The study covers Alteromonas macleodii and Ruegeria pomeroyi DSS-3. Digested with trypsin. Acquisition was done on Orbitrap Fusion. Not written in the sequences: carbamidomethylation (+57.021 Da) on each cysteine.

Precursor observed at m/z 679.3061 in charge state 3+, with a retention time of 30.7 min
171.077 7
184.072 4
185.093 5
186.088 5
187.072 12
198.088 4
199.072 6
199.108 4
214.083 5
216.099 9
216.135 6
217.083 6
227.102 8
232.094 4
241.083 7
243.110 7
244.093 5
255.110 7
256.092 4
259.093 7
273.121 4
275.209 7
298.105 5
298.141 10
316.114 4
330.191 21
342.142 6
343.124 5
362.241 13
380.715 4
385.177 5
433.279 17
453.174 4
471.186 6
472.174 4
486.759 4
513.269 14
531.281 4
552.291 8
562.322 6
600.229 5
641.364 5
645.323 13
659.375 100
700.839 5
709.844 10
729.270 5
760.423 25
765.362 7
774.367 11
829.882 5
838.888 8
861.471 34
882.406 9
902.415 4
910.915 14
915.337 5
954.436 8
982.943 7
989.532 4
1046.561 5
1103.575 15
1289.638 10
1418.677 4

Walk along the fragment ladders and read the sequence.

Taking the precursor at m/z 679.3061 with its charge of 3+, we get a neutral mass of 2034.896 Da.

y ions in order from the C-terminus, measured from water plus a proton (19.018):
y2 275.209: +256.191 = possibly K + K
y3 362.241: +87.032 = S
y4 433.279: +71.038 = A
y5 562.322: +129.043 = E
y6 659.375: +97.053 = P
y7 760.423: +101.048 = T
y8 861.471: +101.048 = T
y9 989.532: +128.061 = Q
y10 1046.561: +57.029 = G
y11 1103.575: +57.014 = G
y(n) 1289.638: +186.063 = tentatively W, or A + D, or E + G, order unknown
y(n) 1418.677: +129.039 = E
The last y ion falls 617.23 short of MH+, which corresponds to residues left unassigned

For the b series, read from the N-terminus and start from a proton (1.007):
b(n) 216.099: +215.092 = tentatively N + T, or Q + S, order unknown
b(n) 273.121: +57.022 = G

Joining the ladders at b 273.121 and y 1418.677: 345.11 = residues left unassigned

So far the sequence reads [215.092]G[345.11]E[186.063]GGQTTPEAS[256.191], with masses in place of the unread parts.

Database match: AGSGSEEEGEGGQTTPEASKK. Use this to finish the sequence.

215.092 = AGS (calculated 215.091)
345.11 = SEE (calculated 345.117)
186.063 = GE (calculated 186.064)
256.191 = KK (calculated 256.190)
Peptide mass: 2034.898 Da (calculated).

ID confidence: 99%
Matched peaks:
GQ internal: 186.088
EG internal: 187.072
b3-H2O: 198.088
SE-H2O internal: 199.072
TP internal: 199.108
SGS-H2O internal: 214.083
b3: 216.099
SK internal: 216.135
SE internal: 217.083
PE internal: 227.102
SGS internal: 232.094
EE-H2O internal: 241.083
GGQ internal: 243.110
GEG internal: 244.093
b4-H2O: 255.110
EE internal: 259.093
b4: 273.121
y2: 275.209
EEG-H2O internal: 298.105
PEA internal: 298.141
EEG internal: 316.114
y6^2: 330.191
b5-H2O: 342.142
y3: 362.241
y7^2: 380.715
y4: 433.279
b6-H2O: 471.186
y9-NH3^2: 486.759
PEASK internal: 513.269
y11^2: 552.291
y5: 562.322
b7-H2O: 600.229
y6-H2O: 641.364
y13^2: 645.323
y6: 659.375
y14-H2O^2: 700.839
y14^2: 709.844
b8-H2O: 729.270
y7: 760.423
y15-H2O^2: 765.362
y15^2: 774.367
y16-H2O^2: 829.882
y16^2: 838.888
y8: 861.471
y17^2: 882.406
y18^2: 910.915
b10-H2O: 915.337
y19^2: 954.436
y20^2: 982.943
y9: 989.532
y10: 1046.561
y11: 1103.575
y13: 1289.638
y14: 1418.677